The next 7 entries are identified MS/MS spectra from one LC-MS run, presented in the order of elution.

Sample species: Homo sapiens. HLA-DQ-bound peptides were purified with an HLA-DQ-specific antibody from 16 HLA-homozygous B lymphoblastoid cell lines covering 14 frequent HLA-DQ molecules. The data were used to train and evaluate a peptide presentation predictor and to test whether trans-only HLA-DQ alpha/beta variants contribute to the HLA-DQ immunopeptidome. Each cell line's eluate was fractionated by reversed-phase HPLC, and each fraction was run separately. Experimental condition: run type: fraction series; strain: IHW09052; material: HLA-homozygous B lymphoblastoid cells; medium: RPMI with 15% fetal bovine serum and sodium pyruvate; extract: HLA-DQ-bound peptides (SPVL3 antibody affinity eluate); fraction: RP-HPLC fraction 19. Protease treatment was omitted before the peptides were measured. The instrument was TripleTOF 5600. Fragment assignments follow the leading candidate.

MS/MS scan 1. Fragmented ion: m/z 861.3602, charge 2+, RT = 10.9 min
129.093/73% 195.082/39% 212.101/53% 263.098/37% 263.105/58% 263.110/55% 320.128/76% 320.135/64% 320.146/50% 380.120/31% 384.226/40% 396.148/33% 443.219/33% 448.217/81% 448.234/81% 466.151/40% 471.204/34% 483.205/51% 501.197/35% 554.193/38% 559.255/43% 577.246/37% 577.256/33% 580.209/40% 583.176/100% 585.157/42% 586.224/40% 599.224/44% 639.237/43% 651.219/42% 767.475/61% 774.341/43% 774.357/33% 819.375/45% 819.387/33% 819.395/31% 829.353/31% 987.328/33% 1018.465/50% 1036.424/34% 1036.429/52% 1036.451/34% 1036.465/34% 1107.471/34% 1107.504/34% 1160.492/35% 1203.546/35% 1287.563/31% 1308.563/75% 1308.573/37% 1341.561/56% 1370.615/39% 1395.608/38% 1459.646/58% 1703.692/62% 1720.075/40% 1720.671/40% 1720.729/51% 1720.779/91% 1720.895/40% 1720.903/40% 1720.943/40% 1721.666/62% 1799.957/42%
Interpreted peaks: 212.101 -> b2, 263.105 -> y2, 320.128 -> y3, 384.226 -> y4-CH4SO, 396.148 -> b4-H2O, 448.217 -> y4, 559.255 -> y5-H2O, 577.256 -> y5, 819.395 -> y7, 829.353 -> precursor-CH4SO++, 1036.451 -> y9, 1107.471 -> y10, 1308.563 -> y12, 1395.608 -> y13
Call: NPDSNSANCLEEKGPM(ox) - 90%; alternatively NPDSNSANCLEEKGP(ox)M - 10%
Molecular formula: C67H108N20O29S2 | Calculated monoisotopic mass: 1720.7032 Da | Intensity explained: 22%

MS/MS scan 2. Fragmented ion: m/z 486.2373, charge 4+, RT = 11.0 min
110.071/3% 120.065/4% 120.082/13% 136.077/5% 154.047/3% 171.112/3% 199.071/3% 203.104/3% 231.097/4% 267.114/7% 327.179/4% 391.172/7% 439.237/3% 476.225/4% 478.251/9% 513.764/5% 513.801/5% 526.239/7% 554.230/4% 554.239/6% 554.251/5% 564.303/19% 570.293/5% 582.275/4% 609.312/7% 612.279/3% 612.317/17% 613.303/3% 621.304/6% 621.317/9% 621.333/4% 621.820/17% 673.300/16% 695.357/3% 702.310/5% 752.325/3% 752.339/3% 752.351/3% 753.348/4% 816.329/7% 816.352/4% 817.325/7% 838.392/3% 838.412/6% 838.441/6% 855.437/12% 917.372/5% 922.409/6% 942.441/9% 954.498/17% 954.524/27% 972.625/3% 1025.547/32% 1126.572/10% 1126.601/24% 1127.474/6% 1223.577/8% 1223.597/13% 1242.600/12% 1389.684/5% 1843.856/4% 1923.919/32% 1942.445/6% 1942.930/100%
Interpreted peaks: 120.082 -> imm. F, 136.077 -> imm. Y, 327.179 -> b3-CH4SO, 391.172 -> b3, 554.239 -> b4, 612.317 -> y6, 621.317 -> y12++, 752.339 -> b6-CH4SO, 816.329 -> b6, 817.325 -> b6 iso1, 838.412 -> y8-NH3, 855.437 -> y8, 917.372 -> b7, 954.524 -> y9, 1025.547 -> y10, 1126.601 -> y11, 1223.597 -> y12-H2O
Call: SM(ox)RYFDTAVSRPGRGEP - 99%
Molecular formula: C82H128N26O27S | Calculated monoisotopic mass: 1940.9163 Da | Intensity explained: 33%

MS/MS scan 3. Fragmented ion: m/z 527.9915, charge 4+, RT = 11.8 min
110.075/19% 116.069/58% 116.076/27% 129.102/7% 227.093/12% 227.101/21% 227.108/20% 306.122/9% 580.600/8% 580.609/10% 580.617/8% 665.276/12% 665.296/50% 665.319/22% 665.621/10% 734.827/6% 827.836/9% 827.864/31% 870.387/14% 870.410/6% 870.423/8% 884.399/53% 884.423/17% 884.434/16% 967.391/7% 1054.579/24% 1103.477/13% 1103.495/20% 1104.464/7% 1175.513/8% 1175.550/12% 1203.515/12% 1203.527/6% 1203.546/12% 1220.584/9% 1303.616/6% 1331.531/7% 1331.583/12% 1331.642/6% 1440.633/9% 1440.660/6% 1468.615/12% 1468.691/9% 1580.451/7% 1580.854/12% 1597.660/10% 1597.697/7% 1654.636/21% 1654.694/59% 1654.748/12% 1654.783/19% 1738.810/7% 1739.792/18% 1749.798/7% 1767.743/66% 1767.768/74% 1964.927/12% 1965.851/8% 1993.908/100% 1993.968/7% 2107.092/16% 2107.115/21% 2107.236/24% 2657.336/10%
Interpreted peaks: 116.069 -> y1, 227.101 -> y2-H2O, 665.296 -> b17+++, 734.827 -> b12++, 827.864 -> b14++, 884.399 -> b15++, 967.391 -> b8, 1104.464 -> b9, 1203.527 -> b10, 1331.583 -> b11, 1468.615 -> b12, 1597.697 -> b13, 1654.694 -> b14, 1739.792 -> a15, 1749.798 -> b15-H2O, 1767.768 -> b15, 1993.908 -> b17
Call: GEEQRYTCHVQHEGLPEP - 99%
Molecular formula: C89H133N27O31S | Calculated monoisotopic mass: 2107.9382 Da | Intensity explained: 45%

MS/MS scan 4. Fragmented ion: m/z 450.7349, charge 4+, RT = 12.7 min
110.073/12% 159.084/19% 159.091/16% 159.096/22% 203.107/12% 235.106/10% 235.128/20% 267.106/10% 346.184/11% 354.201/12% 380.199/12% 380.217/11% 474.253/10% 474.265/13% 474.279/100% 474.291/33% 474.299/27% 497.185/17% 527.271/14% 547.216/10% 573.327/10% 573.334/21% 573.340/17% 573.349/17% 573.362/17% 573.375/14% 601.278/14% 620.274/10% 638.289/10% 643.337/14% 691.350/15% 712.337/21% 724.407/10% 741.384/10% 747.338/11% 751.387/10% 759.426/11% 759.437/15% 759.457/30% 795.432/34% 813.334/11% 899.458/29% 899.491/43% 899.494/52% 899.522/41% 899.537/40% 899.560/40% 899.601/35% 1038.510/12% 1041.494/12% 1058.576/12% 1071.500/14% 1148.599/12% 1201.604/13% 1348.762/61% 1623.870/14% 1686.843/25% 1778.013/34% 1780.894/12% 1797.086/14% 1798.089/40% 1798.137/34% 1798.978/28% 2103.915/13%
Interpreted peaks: 110.073 -> imm. H, 159.091 -> imm. W, 380.217 -> y7++, 474.279 -> y5, 527.271 -> b4, 573.349 -> y6, 759.426 -> y7, 1041.494 -> b10, 1686.843 -> y16
Call: LFHEPGSSSVWVGGRGK - 90%
Molecular formula: C81H122N24O23 | Calculated monoisotopic mass: 1798.9115 Da | Intensity explained: 16%

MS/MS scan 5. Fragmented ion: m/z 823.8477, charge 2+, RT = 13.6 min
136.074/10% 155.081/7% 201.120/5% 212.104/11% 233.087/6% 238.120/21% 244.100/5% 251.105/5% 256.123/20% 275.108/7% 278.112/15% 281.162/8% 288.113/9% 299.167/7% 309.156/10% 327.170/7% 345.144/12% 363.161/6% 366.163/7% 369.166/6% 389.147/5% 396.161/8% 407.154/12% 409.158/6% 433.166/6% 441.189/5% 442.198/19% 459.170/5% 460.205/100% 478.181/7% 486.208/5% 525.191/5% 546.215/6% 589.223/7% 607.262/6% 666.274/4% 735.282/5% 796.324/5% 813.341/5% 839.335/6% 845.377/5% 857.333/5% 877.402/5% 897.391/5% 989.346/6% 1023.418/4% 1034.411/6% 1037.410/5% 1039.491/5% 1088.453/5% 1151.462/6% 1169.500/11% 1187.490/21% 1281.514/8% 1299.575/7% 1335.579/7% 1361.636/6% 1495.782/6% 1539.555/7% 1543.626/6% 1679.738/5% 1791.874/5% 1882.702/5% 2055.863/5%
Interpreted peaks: 136.074 -> imm. Y, 278.112 -> b2, 327.170 -> int. PGTA, 345.144 -> y4-H2O, 389.147 -> int. NYE-H2O, 407.154 -> int. NYE, 442.198 -> y5-H2O, 460.205 -> y5, 857.333 -> b7, 1187.490 -> b11
Call: YNYEAESSSGVPGTAD - 90%
Molecular formula: C69H99N17O30 | Calculated monoisotopic mass: 1645.6744 Da | Intensity explained: 36%

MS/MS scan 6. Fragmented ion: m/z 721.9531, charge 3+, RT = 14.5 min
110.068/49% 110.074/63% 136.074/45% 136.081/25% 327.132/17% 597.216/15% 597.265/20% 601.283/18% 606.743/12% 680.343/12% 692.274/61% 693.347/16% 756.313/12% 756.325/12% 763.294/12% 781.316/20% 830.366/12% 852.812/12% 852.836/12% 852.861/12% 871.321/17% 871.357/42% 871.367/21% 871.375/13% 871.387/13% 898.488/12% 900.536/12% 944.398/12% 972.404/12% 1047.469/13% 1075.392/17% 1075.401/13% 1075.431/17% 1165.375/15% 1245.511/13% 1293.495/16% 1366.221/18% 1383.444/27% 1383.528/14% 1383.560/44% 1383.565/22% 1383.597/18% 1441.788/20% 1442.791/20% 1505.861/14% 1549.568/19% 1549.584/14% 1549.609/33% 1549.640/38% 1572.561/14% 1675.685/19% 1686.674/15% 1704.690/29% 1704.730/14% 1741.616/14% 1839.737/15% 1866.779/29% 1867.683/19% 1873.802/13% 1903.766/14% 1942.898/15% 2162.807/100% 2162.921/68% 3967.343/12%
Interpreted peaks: 110.074 -> imm. H, 136.074 -> imm. Y, 606.743 -> b10++, 692.274 -> b12++, 756.325 -> b6, 763.294 -> y6-H2O, 781.316 -> y6, 852.836 -> b15++, 871.357 -> b7, 972.404 -> b8, 1075.401 -> b9, 1293.495 -> y11, 1383.528 -> b12, 1549.609 -> b14-H2O, 1686.674 -> b15-H2O, 1704.690 -> b15
Call: (pyro)-QDRPFEDTCHGNPSHYYD - 90%
Molecular formula: C93H122N26O33S | Calculated monoisotopic mass: 2162.8388 Da | Intensity explained: 29%

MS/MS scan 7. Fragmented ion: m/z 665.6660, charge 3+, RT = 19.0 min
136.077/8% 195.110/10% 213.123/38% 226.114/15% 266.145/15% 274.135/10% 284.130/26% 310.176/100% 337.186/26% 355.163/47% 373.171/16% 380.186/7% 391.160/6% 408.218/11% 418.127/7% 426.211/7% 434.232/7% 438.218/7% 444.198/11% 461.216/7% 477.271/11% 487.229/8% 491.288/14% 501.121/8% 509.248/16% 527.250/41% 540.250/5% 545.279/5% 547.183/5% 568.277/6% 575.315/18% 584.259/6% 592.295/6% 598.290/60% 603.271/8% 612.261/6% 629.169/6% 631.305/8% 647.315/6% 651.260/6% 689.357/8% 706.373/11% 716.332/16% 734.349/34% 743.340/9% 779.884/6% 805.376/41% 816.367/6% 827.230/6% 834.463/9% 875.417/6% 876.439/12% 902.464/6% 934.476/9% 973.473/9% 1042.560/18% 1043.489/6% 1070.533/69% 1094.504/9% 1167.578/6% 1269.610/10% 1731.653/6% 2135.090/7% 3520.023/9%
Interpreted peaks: 195.110 -> y2-H2O, 213.123 -> y2, 274.135 -> a3, 310.176 -> y3, 337.186 -> int. APPA, 355.163 -> b4-H2O, 373.171 -> b4, 527.250 -> b6-H2O, 575.315 -> y6, 598.290 -> b7-H2O, 689.357 -> y8, 875.417 -> y10, 1167.578 -> y14-H2O
Call: (ac)-SATAATAPPAAPAGEGGPPAPPP - 90%
Molecular formula: C88H135N23O30 | Calculated monoisotopic mass: 1993.9745 Da | Intensity explained: 41%